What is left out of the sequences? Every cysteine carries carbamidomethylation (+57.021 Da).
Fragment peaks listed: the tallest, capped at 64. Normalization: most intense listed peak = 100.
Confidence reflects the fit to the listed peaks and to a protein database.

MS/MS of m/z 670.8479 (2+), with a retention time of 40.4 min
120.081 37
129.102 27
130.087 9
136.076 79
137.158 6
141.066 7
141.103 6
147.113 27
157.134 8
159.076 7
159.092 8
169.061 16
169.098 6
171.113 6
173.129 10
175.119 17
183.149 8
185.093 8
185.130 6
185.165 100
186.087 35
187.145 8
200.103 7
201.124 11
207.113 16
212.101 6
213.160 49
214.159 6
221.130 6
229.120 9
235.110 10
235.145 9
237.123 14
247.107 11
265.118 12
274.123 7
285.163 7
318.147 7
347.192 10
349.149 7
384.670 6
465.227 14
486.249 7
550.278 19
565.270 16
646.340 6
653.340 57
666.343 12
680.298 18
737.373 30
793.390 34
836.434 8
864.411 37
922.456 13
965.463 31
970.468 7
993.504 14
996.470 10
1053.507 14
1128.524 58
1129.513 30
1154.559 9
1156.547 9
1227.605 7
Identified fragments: 147.113 = y1; 347.192 = y3; 565.270 = y5; 680.298 = y6; 793.390 = y7; 864.411 = y8; 965.463 = y9; 1128.524 = y10; 1227.605 = y11; 213.160 = b2; 129.102 = y1-H2O; 130.087 = y1-NH3; 185.165 = a2; 157.134 = AL-CO internal; 185.130 = AL internal; 201.124 = LD-CO internal; 229.120 = LD internal; 237.123 = YT-CO internal; 247.107 = YT-H2O internal; 265.118 = YT internal; 136.076 = immonium Y
Proposed peptides:
1. IVYTALDSMAEK	0.99
Modified residues: none
Mass error: +8.9 ppm
Matched intensity: 52%
Bond coverage: 9 of 11
Order taken from the database: S8-M9, A10-E11

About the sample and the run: Sample conditions: organism: Turritopsis sp; material: early stolon; treatment: mechanical injury. Digestion protease: trypsin. Acquisition: HCD on LTQ Orbitrap.